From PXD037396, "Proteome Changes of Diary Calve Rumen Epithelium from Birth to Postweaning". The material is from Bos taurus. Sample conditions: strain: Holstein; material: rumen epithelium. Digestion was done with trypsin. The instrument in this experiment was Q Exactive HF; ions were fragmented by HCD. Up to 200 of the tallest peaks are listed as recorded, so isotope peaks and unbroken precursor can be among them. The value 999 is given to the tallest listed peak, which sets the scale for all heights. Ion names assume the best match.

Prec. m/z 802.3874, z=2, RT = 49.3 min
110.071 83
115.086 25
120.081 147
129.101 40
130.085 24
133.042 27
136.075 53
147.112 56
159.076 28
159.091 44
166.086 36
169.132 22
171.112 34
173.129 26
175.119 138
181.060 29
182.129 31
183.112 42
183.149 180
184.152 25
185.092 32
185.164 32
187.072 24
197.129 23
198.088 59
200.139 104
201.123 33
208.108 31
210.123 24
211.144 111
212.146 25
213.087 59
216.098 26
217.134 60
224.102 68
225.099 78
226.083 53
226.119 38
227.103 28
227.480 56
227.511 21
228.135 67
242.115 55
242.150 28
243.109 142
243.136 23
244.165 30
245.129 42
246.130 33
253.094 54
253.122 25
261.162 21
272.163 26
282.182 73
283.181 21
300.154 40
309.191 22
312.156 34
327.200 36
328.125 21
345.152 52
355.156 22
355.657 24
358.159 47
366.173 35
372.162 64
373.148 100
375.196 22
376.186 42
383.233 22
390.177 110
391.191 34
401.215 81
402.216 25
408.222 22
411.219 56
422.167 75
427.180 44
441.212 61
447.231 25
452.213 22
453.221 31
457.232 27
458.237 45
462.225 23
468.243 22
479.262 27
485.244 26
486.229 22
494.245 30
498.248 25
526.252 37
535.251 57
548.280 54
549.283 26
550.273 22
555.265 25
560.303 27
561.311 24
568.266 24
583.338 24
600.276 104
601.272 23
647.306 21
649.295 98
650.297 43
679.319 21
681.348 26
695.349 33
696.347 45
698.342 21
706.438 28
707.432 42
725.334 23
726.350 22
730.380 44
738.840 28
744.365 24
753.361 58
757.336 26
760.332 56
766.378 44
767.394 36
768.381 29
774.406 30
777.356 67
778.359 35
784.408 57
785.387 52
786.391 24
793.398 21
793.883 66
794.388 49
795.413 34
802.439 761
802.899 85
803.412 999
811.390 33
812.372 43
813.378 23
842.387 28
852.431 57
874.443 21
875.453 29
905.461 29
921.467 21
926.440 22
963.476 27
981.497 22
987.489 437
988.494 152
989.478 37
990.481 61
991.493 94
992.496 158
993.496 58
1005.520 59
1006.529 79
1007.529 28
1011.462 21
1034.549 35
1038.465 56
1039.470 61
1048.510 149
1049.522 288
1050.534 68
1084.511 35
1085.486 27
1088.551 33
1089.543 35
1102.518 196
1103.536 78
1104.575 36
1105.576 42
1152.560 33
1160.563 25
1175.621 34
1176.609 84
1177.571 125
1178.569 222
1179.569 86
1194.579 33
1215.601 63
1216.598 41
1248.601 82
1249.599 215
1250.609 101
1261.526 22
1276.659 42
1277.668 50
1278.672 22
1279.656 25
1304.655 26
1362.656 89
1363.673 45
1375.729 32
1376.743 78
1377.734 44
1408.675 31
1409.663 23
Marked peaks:
175.119 y(1) +R
401.215 y(3) +PE
548.280 y(4) +F
695.349 y(5) +F
766.378 y(6) +A
992.496 y(8) +PQ(+0.98)
1049.522 y(9) +G
1178.569 y(10) +E
1249.599 y(11) +A
1362.656 y(12) +L
730.380 y(13)++ +P
242.115 b(3) +GSP
224.102 b(3)-H2O
408.222 b(5)-H2O
1039.470 b(11)-NH3
793.398 prec-H2O++
793.883 prec-NH3++
282.182 int(PLA)
468.243 int(PLAEG)
120.081 imm F
402.216 y(3) M+1
549.283 y(4) M+1
794.388 prec-NH3++ M+1
993.496 y(8) M+1
1050.534 y(9) M+1
1179.569 y(10) M+1
1250.609 y(11) M+1
What it could be:
  GSPLAEGPQ(+0.98)AFFPER, probability 95%
Elemental formula: C73H106N18O23; Calculated monoisotopic mass: 1602.7678 Da; Error: -4.7 ppm; Matched intensity: 19%; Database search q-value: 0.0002; Organism: Bos taurus; Observed mass: 1602.760 Da; Order not shown by the fragments: G1-S2, P8-Q9, P13-E14